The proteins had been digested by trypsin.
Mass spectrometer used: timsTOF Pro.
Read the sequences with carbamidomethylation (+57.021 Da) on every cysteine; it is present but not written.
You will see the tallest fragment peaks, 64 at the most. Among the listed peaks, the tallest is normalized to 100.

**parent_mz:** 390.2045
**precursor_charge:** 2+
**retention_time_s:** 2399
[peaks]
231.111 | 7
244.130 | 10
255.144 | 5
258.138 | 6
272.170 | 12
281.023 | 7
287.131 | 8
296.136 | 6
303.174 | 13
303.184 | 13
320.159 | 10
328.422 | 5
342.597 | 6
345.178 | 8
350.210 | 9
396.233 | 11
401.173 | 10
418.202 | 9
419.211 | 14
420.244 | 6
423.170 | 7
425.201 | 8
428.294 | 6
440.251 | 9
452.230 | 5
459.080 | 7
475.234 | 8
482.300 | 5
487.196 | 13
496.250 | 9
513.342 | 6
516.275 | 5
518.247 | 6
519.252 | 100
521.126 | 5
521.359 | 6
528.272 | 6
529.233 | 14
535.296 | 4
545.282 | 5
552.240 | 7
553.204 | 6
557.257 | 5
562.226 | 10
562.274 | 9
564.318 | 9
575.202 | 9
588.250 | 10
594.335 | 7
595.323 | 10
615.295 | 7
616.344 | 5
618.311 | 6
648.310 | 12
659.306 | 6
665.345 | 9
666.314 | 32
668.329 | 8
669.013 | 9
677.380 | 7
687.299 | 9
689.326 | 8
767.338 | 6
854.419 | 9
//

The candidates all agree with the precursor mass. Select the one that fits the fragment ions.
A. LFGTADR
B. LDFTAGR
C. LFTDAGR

LFTDAGR, labeled C.

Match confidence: 98%
Annotated peaks:
* 519.252 = y5
* 666.314 = y6
* 303.174 = y3
* 648.310 = y6-H2O
* 401.173 = y4-NH3
* 418.202 = y4